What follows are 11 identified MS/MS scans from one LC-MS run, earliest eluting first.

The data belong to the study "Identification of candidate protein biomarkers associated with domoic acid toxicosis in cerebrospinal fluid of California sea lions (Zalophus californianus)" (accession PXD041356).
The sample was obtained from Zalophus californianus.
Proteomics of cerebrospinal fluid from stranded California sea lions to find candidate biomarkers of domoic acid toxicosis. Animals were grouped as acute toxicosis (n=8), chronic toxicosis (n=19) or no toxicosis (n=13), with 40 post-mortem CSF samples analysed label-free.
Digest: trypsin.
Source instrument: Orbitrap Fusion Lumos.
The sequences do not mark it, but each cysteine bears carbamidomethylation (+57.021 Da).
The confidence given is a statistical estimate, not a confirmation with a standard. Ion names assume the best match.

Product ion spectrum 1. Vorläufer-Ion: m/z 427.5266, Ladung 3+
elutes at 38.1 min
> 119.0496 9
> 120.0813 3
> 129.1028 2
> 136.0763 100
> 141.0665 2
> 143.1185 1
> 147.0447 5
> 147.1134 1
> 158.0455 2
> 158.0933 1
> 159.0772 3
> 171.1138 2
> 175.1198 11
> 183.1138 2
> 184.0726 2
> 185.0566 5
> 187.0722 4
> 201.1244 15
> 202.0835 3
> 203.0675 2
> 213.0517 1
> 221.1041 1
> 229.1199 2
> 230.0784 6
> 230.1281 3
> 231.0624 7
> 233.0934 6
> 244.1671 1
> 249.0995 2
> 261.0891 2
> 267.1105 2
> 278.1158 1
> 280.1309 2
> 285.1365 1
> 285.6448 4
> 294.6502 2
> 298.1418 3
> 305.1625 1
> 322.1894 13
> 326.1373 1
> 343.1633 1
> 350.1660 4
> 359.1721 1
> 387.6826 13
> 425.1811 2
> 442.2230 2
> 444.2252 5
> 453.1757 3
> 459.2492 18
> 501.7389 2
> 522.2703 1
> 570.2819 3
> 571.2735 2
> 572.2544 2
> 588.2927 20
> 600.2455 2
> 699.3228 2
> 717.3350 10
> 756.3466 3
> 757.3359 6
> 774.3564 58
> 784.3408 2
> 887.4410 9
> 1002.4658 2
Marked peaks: imm(F) (120.0813), imm(Y) (136.0763), internal LG-CO (143.1185), y1-NH3 (158.0933), internal GE-CO (159.0772), internal LG (171.1138), y1 (175.1198), internal GE (187.0722), internal DL-CO (201.1244), internal ND-CO (202.0835), internal DL (229.1199), internal ND (230.0784), y3++ (230.1281), internal EH-H2O (249.0995), b2-NH3 (261.0891), internal EH (267.1105), b2 (278.1158), internal HF (285.1365), y4-H2O++ (285.6448), y4++ (294.6502), y2-NH3 (305.1625), y2 (322.1894), internal NDL (343.1633), y5-H2O++ (350.1660), y5++ (359.1721), y6++ (387.6826), y3-NH3 (442.2230), y7++ (444.2252), internal GEEH (453.1757), y3 (459.2492), y8++ (501.7389), y4-H2O (570.2819), y4 (588.2927), y5-H2O (699.3228), y5 (717.3350), y6-H2O (756.3466), y6-NH3 (757.3359), y6 (774.3564), y7 (887.4410), y8 (1002.4658)
Ranking: {"YNDLGEEHFR at M+1": "85%", "YN(deam)DLGEEHFR": "5%"}
PTMs: none | Share of listed intensity explained: 84% | Taxon: Zalophus californianus

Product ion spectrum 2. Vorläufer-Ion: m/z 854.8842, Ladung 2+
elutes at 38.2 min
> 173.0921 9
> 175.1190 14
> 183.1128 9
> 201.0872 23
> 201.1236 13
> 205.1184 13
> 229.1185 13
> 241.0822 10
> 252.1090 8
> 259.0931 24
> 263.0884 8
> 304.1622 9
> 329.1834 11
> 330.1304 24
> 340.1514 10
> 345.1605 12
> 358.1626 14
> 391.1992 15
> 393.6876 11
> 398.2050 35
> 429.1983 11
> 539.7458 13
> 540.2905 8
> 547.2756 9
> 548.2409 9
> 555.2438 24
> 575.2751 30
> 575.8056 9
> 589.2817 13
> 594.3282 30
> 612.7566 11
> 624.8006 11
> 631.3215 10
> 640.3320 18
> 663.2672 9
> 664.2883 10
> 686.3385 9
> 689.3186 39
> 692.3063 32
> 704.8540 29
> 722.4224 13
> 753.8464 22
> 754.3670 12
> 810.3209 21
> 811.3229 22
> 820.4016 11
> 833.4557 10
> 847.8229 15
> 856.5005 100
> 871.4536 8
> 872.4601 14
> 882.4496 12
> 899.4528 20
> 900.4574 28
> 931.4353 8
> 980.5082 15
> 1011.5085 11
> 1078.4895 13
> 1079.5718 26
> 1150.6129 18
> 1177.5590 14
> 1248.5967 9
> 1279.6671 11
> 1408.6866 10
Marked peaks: b2 (252.1090), y2 (263.0884), b7++ (393.6876), a5 (547.2756), b5 (575.2751), b6 (689.3186), y7 (810.3209), y7 isotope (811.3229), a8 (871.4536), b8 (899.4528)
Ranking: {"HNSHVNPLPTGYEDE": "90%"}
PTMs: none | Share of listed intensity explained: 17%

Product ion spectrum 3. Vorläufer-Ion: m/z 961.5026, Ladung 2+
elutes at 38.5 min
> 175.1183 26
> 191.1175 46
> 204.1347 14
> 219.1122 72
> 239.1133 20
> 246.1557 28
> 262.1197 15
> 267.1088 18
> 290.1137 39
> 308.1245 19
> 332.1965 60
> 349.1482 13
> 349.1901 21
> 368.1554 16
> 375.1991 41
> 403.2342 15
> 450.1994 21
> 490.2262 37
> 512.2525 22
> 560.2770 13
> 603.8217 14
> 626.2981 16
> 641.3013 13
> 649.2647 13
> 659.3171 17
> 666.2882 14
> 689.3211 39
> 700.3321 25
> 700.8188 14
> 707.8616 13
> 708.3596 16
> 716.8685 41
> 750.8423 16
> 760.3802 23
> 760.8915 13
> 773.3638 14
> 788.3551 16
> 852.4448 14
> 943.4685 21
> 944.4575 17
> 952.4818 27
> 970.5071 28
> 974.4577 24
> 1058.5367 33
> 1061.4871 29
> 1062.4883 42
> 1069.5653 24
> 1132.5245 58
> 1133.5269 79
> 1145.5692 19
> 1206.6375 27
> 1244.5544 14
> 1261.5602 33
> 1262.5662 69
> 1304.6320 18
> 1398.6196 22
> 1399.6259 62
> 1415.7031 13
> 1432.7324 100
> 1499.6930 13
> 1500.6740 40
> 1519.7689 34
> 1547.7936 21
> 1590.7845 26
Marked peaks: a2 (191.1175), y2 (204.1347), b2 (219.1122), b3 (332.1965), y4 (375.1991), b4 (403.2342), y5 (490.2262), y11++ (603.8217), y13-H2O++ (707.8616), y13-NH3++ (708.3596), y13++ (716.8685), y14++ (760.3802), y16++ (852.4448), b9 (952.4818), y9 (970.5071), y10 (1069.5653), y11 (1206.6375), y13-NH3 (1415.7031), y13 (1432.7324), y14 (1519.7689), b14 (1547.7936), y15 (1590.7845)
Ranking: {"AFLASPEHVNRPIN(deam)GNGK": "99%"}
PTMs: deamidation on N14 | Share of listed intensity explained: 40% | Taxon: Zalophus californianus

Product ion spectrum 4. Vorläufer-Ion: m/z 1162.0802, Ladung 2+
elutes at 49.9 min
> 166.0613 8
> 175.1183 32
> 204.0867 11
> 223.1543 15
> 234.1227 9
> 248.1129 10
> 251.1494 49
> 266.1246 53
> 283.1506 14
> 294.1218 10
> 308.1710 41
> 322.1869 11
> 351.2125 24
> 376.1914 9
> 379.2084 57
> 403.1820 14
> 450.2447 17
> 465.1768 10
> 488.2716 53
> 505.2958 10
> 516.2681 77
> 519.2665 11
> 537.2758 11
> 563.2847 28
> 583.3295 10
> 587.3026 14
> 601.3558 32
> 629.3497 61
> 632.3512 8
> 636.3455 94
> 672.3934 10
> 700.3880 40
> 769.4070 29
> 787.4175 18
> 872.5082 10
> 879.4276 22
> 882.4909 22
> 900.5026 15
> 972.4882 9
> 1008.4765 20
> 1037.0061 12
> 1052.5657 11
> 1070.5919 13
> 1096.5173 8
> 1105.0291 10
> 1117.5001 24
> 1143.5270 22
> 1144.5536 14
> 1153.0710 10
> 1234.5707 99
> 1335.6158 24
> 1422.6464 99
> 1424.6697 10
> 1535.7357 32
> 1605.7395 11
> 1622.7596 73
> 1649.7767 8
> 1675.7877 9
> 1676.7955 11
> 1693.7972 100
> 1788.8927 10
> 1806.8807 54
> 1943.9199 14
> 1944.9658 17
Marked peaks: y1 (175.1183), a2 (223.1543), b2 (251.1494), internal HGA (266.1246), b3 (308.1710), internal AHL (322.1869), a4 (351.2125), y3 (376.1914), b4 (379.2084), internal HGAH (403.1820), a5 (488.2716), b5 (516.2681), a6 (601.3558), b6 (629.3497), y5 (636.3455), a7 (672.3934), b7 (700.3880), b8-H2O (769.4070), b8 (787.4175), a9 (872.5082), y7 (879.4276), b9-H2O (882.4909), b9 (900.5026), y8 (1008.4765), y20-NH3++ (1096.5173), y20++ (1105.0291), prec-NH3++ (1153.0710), y10 (1234.5707), y11 (1335.6158), y12 (1422.6464), y13 (1535.7357), y14-NH3 (1605.7395), y14 (1622.7596), y15-H2O (1675.7877), y15-H2O isotope (1676.7955), y15 (1693.7972), y16 (1806.8807)
Ranking: {"IHGAHLASISTPEEQDFINSR at M+1": "99%"}
PTMs: none | Share of listed intensity explained: 80% | Taxon: Zalophus californianus

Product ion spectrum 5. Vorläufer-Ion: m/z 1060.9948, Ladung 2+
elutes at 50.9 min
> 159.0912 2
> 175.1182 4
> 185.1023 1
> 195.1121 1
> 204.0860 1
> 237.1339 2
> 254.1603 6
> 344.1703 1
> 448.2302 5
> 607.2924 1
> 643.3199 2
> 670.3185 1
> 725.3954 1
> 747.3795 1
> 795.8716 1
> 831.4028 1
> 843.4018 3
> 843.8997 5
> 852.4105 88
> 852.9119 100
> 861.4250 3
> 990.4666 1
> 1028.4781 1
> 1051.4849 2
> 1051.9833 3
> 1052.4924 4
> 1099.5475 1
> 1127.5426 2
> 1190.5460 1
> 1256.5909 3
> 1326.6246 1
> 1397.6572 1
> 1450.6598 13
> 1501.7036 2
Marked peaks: imm(W) (159.0912), y1 (175.1182), internal PR (254.1603), y2-NH3 (344.1703), y3 (448.2302), internal PRPYE (643.3199), b6 (670.3185), y6 (747.3795), y14-NH3++ (843.8997), y14++ (852.4105), y14++ isotope (852.9119), y7 (861.4250), y8 (990.4666), prec-H2O++ (1051.4849), prec-NH3++ (1051.9833), prec-NH3++ isotope (1052.4924), y10 (1190.5460), y12 (1450.6598)
Ranking: {"EATDPRPYEAENAVESWR at M+1": "90%"}
PTMs: none | Share of listed intensity explained: 90% | Taxon: Zalophus californianus

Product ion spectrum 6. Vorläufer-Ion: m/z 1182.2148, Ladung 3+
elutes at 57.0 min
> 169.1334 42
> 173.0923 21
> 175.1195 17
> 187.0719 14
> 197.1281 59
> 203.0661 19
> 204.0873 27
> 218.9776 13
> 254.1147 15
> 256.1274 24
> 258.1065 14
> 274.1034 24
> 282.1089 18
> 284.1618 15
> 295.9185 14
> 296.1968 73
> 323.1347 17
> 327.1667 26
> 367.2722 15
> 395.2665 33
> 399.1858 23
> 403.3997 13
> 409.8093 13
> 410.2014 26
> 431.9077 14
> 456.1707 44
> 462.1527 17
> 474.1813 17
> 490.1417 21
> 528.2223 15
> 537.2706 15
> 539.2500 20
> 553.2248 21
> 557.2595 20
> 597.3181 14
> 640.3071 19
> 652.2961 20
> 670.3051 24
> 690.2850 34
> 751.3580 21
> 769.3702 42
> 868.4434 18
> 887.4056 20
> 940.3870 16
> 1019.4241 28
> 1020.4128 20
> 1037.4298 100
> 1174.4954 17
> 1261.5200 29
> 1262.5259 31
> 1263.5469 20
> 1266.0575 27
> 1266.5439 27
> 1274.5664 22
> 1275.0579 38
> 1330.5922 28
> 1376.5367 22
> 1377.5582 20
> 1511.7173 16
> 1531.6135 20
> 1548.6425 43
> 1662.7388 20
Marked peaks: internal PV-CO (169.1334), a2 (173.0923), internal AD (187.0719), internal PV (197.1281), internal DS (203.0661), b3-H2O (254.1147), internal PAS (256.1274), internal AAD (258.1065), internal ADS (274.1034), internal SPV (284.1618), internal PVV (296.1968), internal PASA (327.1667), internal PVVV (395.2665), internal DSPV (399.1858), b5-H2O (456.1707), b5 (474.1813), y5 (553.2248), internal PASATE (557.2595), b7-H2O (652.2961), b7 (670.3051), y6 (690.2850), b8-H2O (751.3580), b8 (769.3702), b9 (868.4434), y8 (940.3870), y9-H2O (1019.4241), y9-NH3 (1020.4128), y9 (1037.4298), y10 (1174.4954), y11 (1261.5200), y11 isotope (1262.5259), y24-NH3++ (1266.0575), y24++ (1274.5664), y24++ isotope (1275.0579), y12 (1376.5367), y14-NH3 (1531.6135), y14 (1548.6425)
Ranking: {"EAADSPVVVQPASATETTQLTADSHPSYHTDGFN at M+1": "85%"}
PTMs: none | Share of listed intensity explained: 70% | Taxon: Zalophus californianus

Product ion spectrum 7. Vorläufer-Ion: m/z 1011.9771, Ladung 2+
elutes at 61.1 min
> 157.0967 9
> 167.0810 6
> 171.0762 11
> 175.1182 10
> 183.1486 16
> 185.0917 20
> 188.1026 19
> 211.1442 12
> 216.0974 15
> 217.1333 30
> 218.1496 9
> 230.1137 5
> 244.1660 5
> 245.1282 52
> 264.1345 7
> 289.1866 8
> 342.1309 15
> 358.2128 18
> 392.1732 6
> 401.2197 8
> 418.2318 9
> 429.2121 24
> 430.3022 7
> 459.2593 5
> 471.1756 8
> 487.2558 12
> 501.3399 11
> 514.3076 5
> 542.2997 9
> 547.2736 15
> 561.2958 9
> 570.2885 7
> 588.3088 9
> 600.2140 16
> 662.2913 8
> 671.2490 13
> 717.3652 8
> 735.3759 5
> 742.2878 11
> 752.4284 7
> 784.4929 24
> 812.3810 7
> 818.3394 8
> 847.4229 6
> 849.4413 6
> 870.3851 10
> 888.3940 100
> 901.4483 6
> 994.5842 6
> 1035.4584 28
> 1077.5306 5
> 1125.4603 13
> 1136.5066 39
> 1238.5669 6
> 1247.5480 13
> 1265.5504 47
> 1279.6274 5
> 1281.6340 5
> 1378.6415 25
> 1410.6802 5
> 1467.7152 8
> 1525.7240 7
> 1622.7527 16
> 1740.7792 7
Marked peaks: internal PS-CO (157.0967), internal PS-H2O (167.0810), internal PS (185.0917), a2 (188.1026), b2 (216.0974), internal PF-CO (217.1333), y2 (218.1496), internal PF (245.1282), y3 (289.1866), internal PED (342.1309), internal PFI (358.2128), y4 (418.2318), internal PSPF (429.2121), internal PFIE (487.2558), internal PSPFI (542.2997), y5 (547.2736), internal PEDEE (600.2140), y6 (662.2913), internal PEDEEA (671.2490), y8-H2O (870.3851), y8 (888.3940), y9 (1035.4584), y10 (1136.5066), y11-H2O (1247.5480), y11 (1265.5504), y12 (1378.6415), y14 (1622.7527)
Ranking: {"NTPSPFIETFPEDEEAAK at M+1": "99%"}
PTMs: none | Share of listed intensity explained: 66% | Taxon: Zalophus californianus

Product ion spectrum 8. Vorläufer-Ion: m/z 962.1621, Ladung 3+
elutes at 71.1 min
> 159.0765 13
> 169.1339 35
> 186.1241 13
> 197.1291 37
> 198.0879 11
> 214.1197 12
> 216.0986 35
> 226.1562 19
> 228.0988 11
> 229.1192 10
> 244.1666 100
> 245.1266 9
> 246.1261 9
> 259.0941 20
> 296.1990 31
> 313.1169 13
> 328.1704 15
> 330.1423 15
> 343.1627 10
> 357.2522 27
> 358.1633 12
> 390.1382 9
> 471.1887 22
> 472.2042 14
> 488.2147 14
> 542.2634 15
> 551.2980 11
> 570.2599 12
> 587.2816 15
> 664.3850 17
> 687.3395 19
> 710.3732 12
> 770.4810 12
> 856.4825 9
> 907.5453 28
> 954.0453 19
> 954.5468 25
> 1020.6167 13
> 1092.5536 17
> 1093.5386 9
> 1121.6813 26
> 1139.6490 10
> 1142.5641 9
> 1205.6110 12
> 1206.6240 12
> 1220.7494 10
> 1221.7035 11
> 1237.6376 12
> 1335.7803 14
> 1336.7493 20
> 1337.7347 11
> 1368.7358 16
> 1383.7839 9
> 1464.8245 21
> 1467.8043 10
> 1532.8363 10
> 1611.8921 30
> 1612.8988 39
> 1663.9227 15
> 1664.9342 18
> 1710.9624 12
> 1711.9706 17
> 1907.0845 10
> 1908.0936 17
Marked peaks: b2 (159.0765), y2-H2O (226.1562), b3-H2O (228.0988), y2 (244.1666), internal PVV (296.1990), internal MPV (328.1704), internal SQN (330.1423), internal NVE (343.1627), y3 (357.2522), internal VEE (358.1633), internal EEM (390.1382), b5-NH3 (471.1887), b5 (488.2147), b6-NH3 (570.2599), b6 (587.2816), internal PVVFED (687.3395), y7 (770.4810), y8 (907.5453), y17++ (954.0453), y17++ isotope (954.5468), y9 (1020.6167), y10 (1121.6813), y11 (1220.7494), y12 (1335.7803), y13 (1464.8245), y14 (1611.8921), y14 isotope (1612.8988), y15 (1710.9624), y15 isotope (1711.9706), y17 (1907.0845), y17 isotope (1908.0936)
Ranking: {"ASSQNVEEMPVVFEDVTLHQATILPK at M+2": "99%"}
PTMs: none | Share of listed intensity explained: 57% | Taxon: Zalophus californianus

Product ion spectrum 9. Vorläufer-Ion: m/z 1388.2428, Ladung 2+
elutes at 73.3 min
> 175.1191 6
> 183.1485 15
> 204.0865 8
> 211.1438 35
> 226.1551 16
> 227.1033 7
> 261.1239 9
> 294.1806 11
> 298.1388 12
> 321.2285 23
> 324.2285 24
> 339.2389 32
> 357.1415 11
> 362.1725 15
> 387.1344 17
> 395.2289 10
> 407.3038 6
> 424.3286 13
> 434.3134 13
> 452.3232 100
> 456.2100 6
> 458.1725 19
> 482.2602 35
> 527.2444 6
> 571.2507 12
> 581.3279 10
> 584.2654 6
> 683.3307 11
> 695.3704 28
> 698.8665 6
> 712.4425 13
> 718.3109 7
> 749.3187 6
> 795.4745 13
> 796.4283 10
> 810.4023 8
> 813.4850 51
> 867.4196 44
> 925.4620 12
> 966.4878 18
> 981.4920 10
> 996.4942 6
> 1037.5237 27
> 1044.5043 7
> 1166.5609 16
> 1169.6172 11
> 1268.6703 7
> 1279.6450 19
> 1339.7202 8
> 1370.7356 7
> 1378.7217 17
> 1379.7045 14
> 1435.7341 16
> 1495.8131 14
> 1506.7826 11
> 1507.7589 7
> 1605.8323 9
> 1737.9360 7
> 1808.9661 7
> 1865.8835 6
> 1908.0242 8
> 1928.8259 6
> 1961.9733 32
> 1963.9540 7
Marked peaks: internal PL-CO (183.1485), internal PL (211.1438), b2 (226.1551), internal PY (261.1239), y2 (294.1806), b3-H2O (321.2285), internal PLL (324.2285), b3 (339.2389), internal PGSD (357.1415), internal PYT (362.1725), y3 (395.2289), a4 (424.3286), b4-H2O (434.3134), b4 (452.3232), internal PGSDV (456.2100), y4 (482.2602), internal PGSDVA (527.2444), y5 (581.3279), y6 (695.3704), b14++ (698.8665), b6 (712.4425), b7-H2O (795.4745), b16-NH3++ (796.4283), y7 (810.4023), b7 (813.4850), y8 (867.4196), y9 (966.4878), y20++ (981.4920), y10 (1037.5237), y11 (1166.5609), b11 (1169.6172), b12 (1268.6703), y12 (1279.6450), b13 (1339.7202), y13 (1378.7217), b14-NH3 (1379.7045), y14 (1435.7341), b15 (1495.8131), y15 (1506.7826), y16 (1605.8323), b17 (1737.9360), b18 (1808.9661), b19 (1908.0242), y20 (1961.9733)
Ranking: {"KPLLPYTPGSDVAGVIEAVGDNVSTFK at M+1": "99%"}
PTMs: none | Share of listed intensity explained: 82% | Taxon: Zalophus californianus

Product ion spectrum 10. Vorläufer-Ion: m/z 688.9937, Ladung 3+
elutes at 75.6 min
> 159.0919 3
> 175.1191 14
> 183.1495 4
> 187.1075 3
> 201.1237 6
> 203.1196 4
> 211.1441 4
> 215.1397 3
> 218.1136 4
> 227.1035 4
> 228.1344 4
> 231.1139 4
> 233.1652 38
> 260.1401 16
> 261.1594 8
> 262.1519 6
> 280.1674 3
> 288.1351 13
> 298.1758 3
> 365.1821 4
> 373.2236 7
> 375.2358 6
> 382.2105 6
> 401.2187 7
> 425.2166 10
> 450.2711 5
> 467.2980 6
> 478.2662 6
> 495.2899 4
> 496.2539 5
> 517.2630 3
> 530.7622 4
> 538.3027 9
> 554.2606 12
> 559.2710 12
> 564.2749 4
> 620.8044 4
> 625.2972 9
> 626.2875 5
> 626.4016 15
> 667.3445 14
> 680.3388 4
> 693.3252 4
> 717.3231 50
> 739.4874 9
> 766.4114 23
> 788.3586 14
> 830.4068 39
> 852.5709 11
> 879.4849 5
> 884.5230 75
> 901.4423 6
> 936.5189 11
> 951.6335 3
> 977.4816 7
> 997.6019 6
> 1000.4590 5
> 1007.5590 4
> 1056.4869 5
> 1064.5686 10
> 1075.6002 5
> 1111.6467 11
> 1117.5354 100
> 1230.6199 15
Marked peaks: y1 (175.1191), y4 (496.2539), b5-H2O (554.2606), y5 (625.2972), y6 (788.3586), y7 (901.4423), b9 (1000.4590)
Ranking: {"QNLESAIEDYLYEYSAR at M+1": "85%"}
PTMs: none | Share of listed intensity explained: 9% | Taxon: Zalophus californianus

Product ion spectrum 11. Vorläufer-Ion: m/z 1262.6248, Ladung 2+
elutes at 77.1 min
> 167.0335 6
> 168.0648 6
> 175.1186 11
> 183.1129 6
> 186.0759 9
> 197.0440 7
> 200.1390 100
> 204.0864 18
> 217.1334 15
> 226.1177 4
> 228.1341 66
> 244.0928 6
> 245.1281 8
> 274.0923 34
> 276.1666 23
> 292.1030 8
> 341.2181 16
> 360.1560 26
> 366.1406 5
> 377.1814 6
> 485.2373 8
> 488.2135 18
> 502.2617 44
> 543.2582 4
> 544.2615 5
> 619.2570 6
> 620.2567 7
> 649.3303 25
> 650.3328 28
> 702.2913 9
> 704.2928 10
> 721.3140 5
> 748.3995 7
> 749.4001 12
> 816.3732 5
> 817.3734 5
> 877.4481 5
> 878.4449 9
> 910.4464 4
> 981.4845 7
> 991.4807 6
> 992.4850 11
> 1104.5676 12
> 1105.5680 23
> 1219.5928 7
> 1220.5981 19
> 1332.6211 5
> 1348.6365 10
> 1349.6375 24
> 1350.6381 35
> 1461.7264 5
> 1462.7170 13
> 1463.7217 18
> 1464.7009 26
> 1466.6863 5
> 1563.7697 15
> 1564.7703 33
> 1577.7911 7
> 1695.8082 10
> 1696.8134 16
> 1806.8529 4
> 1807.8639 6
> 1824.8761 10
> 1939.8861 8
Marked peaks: y1 (175.1186), a2 (200.1390), b2 (228.1341), y2 (276.1666), b3 (341.2181), internal PFD (360.1560), y4-NH3 (485.2373), internal PFDQ (488.2135), y4 (502.2617), internal PFDQM (619.2570), internal PFDQM isotope (620.2567), y5 (649.3303), y5 isotope (650.3328), y6 (748.3995), y6 isotope (749.4001), y7 (877.4481), y7 isotope (878.4449), y8 (991.4807), y8 isotope (992.4850), y9 (1104.5676), y9 isotope (1105.5680), y10 (1219.5928), y10 isotope (1220.5981), y11 (1348.6365), y11 isotope (1349.6375), y11 2nd isotope (1350.6381), y12 (1461.7264)
Ranking: {"NIIPFDQMTIEDLNEVFPETR at M+3": "95%"}
PTMs: none | Share of listed intensity explained: 60%